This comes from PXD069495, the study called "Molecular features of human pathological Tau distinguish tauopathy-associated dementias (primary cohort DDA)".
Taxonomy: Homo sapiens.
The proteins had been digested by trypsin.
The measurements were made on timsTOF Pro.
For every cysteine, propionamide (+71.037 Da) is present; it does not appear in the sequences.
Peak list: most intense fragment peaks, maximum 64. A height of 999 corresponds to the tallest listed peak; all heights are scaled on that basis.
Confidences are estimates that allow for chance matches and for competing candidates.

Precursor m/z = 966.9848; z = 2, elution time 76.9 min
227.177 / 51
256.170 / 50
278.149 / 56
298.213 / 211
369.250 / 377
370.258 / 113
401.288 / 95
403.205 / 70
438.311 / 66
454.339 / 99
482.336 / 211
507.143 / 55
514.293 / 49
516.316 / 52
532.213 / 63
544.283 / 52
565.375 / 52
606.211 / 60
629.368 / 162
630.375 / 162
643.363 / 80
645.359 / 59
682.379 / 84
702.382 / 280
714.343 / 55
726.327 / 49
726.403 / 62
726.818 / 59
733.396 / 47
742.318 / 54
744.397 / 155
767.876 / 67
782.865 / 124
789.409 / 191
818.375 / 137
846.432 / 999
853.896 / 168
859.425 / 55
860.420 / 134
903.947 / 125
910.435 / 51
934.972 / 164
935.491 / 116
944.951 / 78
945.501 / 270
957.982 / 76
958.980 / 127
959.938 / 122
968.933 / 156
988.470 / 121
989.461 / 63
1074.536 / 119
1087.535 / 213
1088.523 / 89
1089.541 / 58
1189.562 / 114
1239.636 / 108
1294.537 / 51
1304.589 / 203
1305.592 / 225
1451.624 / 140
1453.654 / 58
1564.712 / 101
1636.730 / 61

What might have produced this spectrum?
LLAALM(+15.99)DDEVGSGEDLLR, almost certain, 99%

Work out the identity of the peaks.
b2 227.177
b3 298.213
b4 369.250
y3 401.288
a5 454.339
b5 482.336
internal-M(+15.99)DDE 507.143
y4 516.316
b6-CH4SO 565.375
b6 629.368
y5 645.359
y6 702.382
y13^2 726.327
b7 744.397
y14^2 782.865
y7 789.409
y15^2 818.375
y8 846.432
y16^2 853.896
b8 859.425
y17^2 910.435
y9 945.501
prec-H2O^2 957.982
b9 988.470
y10 1074.536
b10 1087.535
y11 1189.562
y12 1304.589
y12+i 1305.592
y13 1451.624
y14 1564.712

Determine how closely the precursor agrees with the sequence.
Against the calculated m/z of 966.9828, the error is +2.1 ppm.

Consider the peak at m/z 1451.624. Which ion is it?
The peak at m/z 1451.624 belongs to y13, i.e. the last 13 residues (MDDEVGSGEDLLR), charge 1+.